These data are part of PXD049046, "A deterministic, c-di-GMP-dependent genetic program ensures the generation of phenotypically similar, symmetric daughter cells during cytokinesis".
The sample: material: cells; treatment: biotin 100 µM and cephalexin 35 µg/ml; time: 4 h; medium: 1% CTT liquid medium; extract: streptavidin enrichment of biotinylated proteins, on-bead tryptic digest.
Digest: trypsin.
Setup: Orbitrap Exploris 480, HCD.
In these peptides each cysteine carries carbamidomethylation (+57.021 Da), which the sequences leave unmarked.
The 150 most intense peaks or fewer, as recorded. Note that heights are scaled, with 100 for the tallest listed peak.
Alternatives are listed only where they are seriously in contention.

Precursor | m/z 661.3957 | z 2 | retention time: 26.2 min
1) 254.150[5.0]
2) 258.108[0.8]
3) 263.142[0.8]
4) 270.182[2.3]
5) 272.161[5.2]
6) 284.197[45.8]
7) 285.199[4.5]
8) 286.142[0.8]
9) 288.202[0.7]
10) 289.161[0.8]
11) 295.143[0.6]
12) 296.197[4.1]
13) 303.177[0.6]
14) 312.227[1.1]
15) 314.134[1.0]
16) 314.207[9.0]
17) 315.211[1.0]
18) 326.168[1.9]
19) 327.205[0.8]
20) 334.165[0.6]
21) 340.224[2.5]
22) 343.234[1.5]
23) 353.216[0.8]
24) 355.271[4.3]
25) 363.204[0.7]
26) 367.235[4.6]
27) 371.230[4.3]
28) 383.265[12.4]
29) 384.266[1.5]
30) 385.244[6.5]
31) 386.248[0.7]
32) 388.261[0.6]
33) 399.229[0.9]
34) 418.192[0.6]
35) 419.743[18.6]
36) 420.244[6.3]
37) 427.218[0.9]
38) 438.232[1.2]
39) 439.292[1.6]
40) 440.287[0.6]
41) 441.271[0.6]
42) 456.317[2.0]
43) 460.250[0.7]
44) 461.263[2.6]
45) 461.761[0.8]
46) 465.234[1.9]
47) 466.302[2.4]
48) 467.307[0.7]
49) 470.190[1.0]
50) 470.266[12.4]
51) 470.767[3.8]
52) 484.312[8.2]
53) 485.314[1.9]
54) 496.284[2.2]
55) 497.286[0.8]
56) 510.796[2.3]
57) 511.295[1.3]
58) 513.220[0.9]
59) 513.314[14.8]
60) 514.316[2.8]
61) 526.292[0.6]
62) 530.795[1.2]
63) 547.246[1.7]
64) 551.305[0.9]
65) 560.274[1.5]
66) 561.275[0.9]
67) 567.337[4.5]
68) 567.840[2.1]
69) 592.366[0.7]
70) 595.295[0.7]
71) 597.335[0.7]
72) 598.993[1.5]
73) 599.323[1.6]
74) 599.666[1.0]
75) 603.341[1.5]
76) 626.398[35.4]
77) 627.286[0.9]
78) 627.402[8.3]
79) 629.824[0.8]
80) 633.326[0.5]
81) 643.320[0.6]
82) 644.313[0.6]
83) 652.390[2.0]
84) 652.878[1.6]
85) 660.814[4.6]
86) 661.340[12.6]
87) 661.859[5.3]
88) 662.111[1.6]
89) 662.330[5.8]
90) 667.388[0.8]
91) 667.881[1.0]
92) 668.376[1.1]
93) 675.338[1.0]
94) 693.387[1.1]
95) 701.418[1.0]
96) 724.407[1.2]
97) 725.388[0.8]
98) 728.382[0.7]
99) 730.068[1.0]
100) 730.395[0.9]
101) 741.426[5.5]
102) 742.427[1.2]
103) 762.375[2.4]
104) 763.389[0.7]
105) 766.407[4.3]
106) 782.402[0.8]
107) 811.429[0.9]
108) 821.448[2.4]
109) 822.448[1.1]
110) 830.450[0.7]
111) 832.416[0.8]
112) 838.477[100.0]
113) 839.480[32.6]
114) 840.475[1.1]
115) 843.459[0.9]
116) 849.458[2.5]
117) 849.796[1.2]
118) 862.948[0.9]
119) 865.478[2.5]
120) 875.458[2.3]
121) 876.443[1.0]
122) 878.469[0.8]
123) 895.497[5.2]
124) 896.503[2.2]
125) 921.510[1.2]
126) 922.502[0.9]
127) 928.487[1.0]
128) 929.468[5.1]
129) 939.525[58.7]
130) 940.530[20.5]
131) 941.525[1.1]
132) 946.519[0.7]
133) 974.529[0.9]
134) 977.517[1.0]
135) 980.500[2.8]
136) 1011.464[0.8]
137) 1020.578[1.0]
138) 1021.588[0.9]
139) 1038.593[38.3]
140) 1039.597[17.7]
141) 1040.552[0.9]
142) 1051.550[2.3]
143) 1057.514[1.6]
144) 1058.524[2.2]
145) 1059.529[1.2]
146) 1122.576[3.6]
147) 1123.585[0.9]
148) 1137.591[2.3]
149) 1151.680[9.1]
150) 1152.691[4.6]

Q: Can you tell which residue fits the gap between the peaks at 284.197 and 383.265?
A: Spacing 99.068 -> valine (V), residue mass 99.068.

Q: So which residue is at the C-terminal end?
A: Arginine, R.

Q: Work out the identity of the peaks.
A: 303.177 y2 +QR, 513.314 y4 +PL, 626.398 y5 +L, 741.426 y6 +D, 838.477 y7 +P, 419.743 y7 2+, 939.525 y8 +T, 470.266 y8 2+, 1038.593 y9 +V, 1151.680 y10 +I, 284.197 b3 +AVI, 383.265 b4 +V, 484.312 b5 +T, 496.284 y4-NH3, 821.448 y7-NH3, 921.510 y8-H2O, 922.502 y8-NH3, 461.263 y8-H2O 2+, 1020.578 y9-H2O, 510.796 y9-H2O 2+, 567.337 y10-H2O 2+, 466.302 b5-H2O, 355.271 a4, 456.317 a5, 652.390 parent-H2O 2+, 652.878 parent-NH3 2+, 296.197 internal-IVT-H2O, 312.227 internal-VIV, 314.134 internal-TPD, 314.207 internal-IVT, 326.168 internal-PDL, 427.218 internal-TPDL, 285.199 b3 M+1, 315.211 internal-IVT M+1, 384.266 b4 M+1, 420.244 y7 2+ M+1, 461.761 y8-H2O 2+ M+1, 467.307 b5-H2O M+1, 470.767 y8 2+ M+1, 485.314 b5 M+1, 497.286 y4-NH3 M+1, 511.295 y9-H2O 2+ M+1, 514.316 y4 M+1, 567.840 y10-H2O 2+ M+1, 627.402 y5 M+1, 742.427 y6 M+1, 822.448 y7-NH3 M+1, 839.480 y7 M+1, 940.530 y8 M+1, 941.525 y8 M+2, 1021.588 y9-H2O M+1, 1039.597 y9 M+1, 1152.691 y10 M+1

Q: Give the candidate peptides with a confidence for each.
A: AVIVTPDLPLQR, confident, 99%
Likely interfering peptide: VTAADVYESVIR, charge 2, m/z 661.85; its peaks: 272.161 b3, 288.202 y2, 766.407 y6, 865.478 y7, 980.500 y8, 1122.576 y10